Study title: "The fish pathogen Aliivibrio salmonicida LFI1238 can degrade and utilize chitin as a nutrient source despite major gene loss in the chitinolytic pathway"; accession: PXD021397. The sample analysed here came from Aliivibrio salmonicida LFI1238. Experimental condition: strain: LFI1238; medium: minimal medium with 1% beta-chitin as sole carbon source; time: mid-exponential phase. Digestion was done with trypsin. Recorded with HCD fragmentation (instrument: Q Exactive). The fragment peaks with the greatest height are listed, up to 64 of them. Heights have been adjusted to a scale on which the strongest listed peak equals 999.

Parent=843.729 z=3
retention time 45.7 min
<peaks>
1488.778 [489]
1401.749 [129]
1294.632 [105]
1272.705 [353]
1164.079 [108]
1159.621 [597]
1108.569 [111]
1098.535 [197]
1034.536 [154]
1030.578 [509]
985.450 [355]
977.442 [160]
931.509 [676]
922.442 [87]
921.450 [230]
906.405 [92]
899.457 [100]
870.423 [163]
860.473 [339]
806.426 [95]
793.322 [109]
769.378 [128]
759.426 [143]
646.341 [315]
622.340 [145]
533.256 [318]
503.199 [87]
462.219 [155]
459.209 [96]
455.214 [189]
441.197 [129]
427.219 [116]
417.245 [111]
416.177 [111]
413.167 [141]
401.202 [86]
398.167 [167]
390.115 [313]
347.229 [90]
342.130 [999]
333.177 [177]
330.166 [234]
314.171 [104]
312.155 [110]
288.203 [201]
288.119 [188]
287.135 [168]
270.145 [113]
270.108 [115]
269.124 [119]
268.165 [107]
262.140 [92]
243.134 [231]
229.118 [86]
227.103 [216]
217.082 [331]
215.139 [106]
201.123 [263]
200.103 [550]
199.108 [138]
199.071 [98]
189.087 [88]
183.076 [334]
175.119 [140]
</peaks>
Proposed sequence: QMM[Oxidation]IESGIAPEDLLDTM[Oxidation]SSTTVK (weak); or QM[Oxidation]MIESGIAPEDLLDTM[Oxidation]SSTTVK (very weak)
The site of the modification is ambiguous.
Source protein: DNA-binding protein (VSAL_I2145, B6EIG2)
Location: 66-88
Organism: Aliivibrio salmonicida
Peak annotations for the leading candidate:
347.229,y3
390.115,b3-NH3
503.199,b4-NH3
622.340,y6
769.378,y7
793.322,b7
806.426,y8-CH4SO
870.423,y8
906.405,b8
921.450,y9-CH4SO
977.442,b9
985.450,y9
1034.536,y10-CH4SO
1098.535,y10